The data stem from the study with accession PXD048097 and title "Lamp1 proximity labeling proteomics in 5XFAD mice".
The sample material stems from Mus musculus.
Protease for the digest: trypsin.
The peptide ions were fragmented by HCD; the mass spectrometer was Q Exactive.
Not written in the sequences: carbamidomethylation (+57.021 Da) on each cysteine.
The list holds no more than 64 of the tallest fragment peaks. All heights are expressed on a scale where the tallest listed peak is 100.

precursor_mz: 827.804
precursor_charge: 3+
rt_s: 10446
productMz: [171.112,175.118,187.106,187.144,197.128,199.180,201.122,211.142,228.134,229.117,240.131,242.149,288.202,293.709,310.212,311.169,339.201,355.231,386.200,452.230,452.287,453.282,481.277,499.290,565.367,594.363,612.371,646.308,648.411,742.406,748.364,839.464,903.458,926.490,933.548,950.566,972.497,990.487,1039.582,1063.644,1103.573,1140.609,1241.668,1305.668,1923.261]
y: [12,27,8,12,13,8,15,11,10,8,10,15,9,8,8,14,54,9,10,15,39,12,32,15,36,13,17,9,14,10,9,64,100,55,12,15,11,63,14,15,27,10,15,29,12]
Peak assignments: {"int GL": 171.11, "y1": 175.12, "int SI": 201.12, "int IP": 211.14, "int GLG": 228.13, "b3": 242.15, "y2": 288.20, "int PLQ": 339.20, "int LQL": 355.23, "b5": 386.20, "y7++": 452.23, "int IPLQ": 452.29, "b6-H2O": 481.28, "b6": 499.29, "int PLQLL": 565.37, "b7-H2O": 594.36, "b7": 612.37, "y6-CH4SO": 742.41, "y7-CH4SO": 839.46, "y7": 903.46, "y8-CH4SO": 926.49, "b10": 950.57, "y8": 990.49, "y18-H2O++": 1039.58, "b11": 1063.64, "y9": 1103.57, "y11-CH4SO": 1241.67, "y11": 1305.67}
Candidate: AGLGSIIPLQLLTTLSPLEM(+15.99)ELR
Conf.: 99%
Molecular formula: C111H193N27O34S | Theoretical neutral mass: 2480.3924 Da | Cleavages seen: 12 of 22 | Protein: HECT domain E3 ubiquitin protein ligase 4 (Hectd4, E9Q2E4) | Protein's organism: Mus musculus | Measured neutral mass: 2480.390 Da | Order not fixed by the main ion series: A1-L3, G4-S5, P8-Q10, P17-E21